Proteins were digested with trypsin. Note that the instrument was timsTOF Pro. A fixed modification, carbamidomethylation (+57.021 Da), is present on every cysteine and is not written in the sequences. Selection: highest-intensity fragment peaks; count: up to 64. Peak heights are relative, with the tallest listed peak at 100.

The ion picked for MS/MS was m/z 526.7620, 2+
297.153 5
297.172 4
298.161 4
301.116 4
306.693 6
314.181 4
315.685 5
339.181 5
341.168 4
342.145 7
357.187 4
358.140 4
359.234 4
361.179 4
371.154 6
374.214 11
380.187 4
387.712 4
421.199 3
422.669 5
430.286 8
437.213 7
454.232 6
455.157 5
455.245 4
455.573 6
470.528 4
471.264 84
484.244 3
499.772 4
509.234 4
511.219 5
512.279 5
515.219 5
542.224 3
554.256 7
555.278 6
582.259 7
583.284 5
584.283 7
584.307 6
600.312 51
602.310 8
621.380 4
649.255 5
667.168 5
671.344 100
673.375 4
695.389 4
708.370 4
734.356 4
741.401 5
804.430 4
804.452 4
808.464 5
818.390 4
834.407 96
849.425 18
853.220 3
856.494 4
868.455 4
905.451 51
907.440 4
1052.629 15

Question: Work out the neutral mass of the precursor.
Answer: Multiplying (m/z − 1.00728) by 2 gives a neutral mass of 1051.509 Da.

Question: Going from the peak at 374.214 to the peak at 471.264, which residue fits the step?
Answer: They sit 97.050 apart, and that matches proline (P) (residue mass 97.053).

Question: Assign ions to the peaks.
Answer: int PQA = 297.153; y3-17 = 357.187; y3 = 374.214; y4-17 = 454.232; y4 = 471.264; b5 = 582.259; y5-17 = 583.284; y5 = 600.312; y6 = 671.344; y7 = 834.407; y8 = 905.451

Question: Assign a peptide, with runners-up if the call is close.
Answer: {"FAYAEPQAR": "99%"}

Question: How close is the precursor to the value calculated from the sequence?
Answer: The computed m/z is 526.7616; the error is therefore +0.7 ppm.